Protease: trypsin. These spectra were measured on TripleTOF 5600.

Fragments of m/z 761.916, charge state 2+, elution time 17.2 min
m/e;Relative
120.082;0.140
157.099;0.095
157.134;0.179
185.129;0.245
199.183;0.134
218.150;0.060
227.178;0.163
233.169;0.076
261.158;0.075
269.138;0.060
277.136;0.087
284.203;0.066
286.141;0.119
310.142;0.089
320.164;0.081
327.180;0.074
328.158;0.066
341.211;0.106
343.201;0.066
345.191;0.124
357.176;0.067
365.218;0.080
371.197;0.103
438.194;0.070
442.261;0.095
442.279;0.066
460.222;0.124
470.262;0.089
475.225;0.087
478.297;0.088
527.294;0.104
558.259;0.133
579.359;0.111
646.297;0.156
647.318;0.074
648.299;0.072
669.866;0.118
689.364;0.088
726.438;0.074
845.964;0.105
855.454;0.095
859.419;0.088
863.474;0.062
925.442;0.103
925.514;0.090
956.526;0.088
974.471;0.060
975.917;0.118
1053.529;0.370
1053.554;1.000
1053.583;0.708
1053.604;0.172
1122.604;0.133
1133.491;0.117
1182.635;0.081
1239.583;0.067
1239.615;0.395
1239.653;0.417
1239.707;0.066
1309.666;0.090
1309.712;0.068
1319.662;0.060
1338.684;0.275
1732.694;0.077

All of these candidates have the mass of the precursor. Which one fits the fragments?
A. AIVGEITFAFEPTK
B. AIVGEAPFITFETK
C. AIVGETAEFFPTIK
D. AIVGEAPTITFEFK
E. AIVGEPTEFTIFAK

Candidate E, AIVGEPTEFTIFAK. Totals of matched b and y ions: 6 for A, 6 for B, 6 for C, 6 for D and 12 for E.

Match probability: 0.99
Assigned peaks:
1053.55  y9
1239.62  y11
1338.68  y12
185.13  b2
157.13  a2
120.08  imm. F
286.14  int. VGE
579.36  y5
527.29  y9^2+
855.45  y7
470.26  b5
478.30  y4
956.53  y8
365.22  y3
218.15  y2